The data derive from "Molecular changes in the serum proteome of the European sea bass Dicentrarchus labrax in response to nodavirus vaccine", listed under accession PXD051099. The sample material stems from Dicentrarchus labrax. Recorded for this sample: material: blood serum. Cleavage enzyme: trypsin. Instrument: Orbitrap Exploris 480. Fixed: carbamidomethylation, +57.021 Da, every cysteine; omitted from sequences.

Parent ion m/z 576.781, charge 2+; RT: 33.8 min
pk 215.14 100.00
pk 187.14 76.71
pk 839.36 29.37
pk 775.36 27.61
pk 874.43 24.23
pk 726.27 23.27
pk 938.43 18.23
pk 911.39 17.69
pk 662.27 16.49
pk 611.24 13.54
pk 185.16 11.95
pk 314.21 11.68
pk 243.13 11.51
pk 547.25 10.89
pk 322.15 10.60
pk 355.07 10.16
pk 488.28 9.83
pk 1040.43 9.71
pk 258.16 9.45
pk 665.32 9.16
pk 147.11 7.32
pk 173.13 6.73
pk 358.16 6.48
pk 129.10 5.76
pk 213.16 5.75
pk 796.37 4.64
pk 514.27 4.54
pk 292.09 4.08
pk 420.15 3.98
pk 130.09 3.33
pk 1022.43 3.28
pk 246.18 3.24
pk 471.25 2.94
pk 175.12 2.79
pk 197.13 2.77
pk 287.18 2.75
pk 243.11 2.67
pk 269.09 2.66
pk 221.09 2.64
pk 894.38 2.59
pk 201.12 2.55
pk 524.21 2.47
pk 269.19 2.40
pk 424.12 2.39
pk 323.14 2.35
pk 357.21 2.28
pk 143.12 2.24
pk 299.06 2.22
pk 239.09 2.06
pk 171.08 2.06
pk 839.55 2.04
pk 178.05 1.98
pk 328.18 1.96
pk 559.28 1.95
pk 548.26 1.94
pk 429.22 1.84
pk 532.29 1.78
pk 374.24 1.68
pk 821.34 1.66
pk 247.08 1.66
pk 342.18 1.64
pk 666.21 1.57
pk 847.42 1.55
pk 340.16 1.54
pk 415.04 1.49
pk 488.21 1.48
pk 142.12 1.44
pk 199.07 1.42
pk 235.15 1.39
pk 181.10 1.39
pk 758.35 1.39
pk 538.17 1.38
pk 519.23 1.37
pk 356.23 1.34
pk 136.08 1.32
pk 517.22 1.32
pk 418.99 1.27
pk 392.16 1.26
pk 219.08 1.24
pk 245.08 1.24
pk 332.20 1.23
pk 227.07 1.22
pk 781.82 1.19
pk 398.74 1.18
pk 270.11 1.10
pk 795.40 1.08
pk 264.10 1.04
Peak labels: 175.12 y_1; 185.16 internal-LV-CO; 187.14 a_2; 197.13 b_2-H2O; 213.16 internal-LV; 215.14 b_2; 258.16 y_2-CH4SO; 314.21 b_3; 322.15 y_2; 328.18 internal-VLD; 420.15 y_3-NH3; 524.21 y_4; 547.25 y_5-CH4SO; 611.24 y_5; 662.27 y_6-CH4SO; 726.27 y_6; 775.36 y_7-CH4SO; 821.34 y_7-H2O; 839.36 y_7; 874.43 y_8-CH4SO; 938.43 y_8
Peptide matches:
- TLVLDSSDM[+15.9949]R (near certain)
Monoisotopic mass: 1151.5492 Da
Intensity explained: 66%
Backbone bonds with an ion: 7 of 9
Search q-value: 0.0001
Order not shown by the fragments: T1-L2, S7-D8